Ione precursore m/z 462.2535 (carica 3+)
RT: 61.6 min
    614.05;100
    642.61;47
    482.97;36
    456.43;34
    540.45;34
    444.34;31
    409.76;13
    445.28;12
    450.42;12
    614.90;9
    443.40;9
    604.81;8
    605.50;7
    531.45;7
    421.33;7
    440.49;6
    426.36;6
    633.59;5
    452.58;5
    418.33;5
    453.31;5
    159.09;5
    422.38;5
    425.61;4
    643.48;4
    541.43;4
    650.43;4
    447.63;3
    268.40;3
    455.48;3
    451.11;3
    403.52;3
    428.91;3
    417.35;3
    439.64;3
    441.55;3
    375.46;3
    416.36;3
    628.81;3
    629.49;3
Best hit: TGFDSKVDIFKK
Certainty: 99%
Backbone bonds with an ion: 6 of 11 | Source protein: Basic membrane protein (BB_0108, O51135) | Location: 38-49 | Neutral mass: 1383.739 Da | Order not shown by the fragments: S5-K6, D8-K12
Annotated peaks: 159.09 is b2 | 375.46 is y6 2+ | 409.76 is y10 3+ | 421.33 is b4 | 456.43 is p-H2O 3+ | 482.97 is y8 2+ | 540.45 is y9 2+ | 614.05 is y10 2+ | 642.61 is y11 2+ | 650.43 is y5

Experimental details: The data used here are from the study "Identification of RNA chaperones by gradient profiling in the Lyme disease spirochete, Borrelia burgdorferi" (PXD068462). The specimen is from Borreliella burgdorferi. Experimental condition: run type: fraction series; strain: B31-5A4; material: cell lysate; medium: BSK-II medium; extract: glycerol gradient 10-40% fraction; fraction: fraction 1. The protein sample was treated with trypsin for digestion. Fragment spectra were generated by CID and measured on LTQ Orbitrap Velos. Fragment masses are of low resolution, good to about 0.5 m/z.